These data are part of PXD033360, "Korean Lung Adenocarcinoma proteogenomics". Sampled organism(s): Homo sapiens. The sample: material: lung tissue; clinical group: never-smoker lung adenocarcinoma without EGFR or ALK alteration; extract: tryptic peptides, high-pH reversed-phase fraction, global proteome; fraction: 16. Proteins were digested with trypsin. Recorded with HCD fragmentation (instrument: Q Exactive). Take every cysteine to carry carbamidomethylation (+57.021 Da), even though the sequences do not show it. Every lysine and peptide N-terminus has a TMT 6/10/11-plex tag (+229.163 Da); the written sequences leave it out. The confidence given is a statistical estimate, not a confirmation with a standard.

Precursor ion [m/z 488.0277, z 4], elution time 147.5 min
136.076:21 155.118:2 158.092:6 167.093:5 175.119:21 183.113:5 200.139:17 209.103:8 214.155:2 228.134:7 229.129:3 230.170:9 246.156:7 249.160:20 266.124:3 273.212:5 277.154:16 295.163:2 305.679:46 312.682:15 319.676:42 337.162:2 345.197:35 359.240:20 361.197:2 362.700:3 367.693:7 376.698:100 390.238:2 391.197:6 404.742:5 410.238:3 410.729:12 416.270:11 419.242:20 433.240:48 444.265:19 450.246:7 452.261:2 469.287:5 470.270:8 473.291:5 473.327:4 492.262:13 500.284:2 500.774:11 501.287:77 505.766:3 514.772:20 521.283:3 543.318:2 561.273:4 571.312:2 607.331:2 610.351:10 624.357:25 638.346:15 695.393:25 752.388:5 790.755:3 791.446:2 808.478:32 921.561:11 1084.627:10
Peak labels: {"175.119": "y1 +R", "246.156": "y2 +A", "359.240": "y3 +L", "624.357": "y5 +HQ", "312.682": "y5^2", "695.393": "y6 +A", "808.478": "y7 +L", "404.742": "y7^2", "921.561": "y8 +I", "1084.627": "y9 +Y", "345.197": "b1 +D", "444.265": "b2 +V", "501.287": "b3 +G", "638.346": "b4 +H", "319.676": "b4^2", "752.388": "b5 +N", "376.698": "b5^2", "433.240": "b6^2 +I", "514.772": "b7^2 +Y", "571.312": "b8^2 +I", "158.092": "y1-NH3", "229.129": "y2-NH3", "469.287": "y4-H2O", "470.270": "y4-NH3", "607.331": "y5-NH3", "791.446": "y7-NH3", "367.693": "b5-H2O^2", "505.766": "b7-H2O^2", "416.270": "a2", "473.291": "a3", "610.351": "a4", "200.139": "int(NI-CO)", "209.103": "int(AH)", "228.134": "int(NI)", "249.160": "int(IY-CO)", "266.124": "int(HQ)", "277.154": "int(IY)", "337.162": "int(AHQ)", "390.238": "int(IYI)", "391.197": "int(NIY)", "450.246": "int(LAHQ)", "136.076": "Imm-Y", "230.170": "whole tag"}
Sequences that fit:
- DVGHNIYILAHQLAR, probability 99%
Chemical formula: C85[13C]4H142N25[15N]O23; Monoisotopic mass: 1948.0846 Da; Intensity explained: 82%; Backbone bonds with an ion: 13 of 14; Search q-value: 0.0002; From protein: Inositol 1,4,5-trisphosphate-gated calcium channel ITPR2 (ITPR2, Q14571); Neutral mass: 1948.082 Da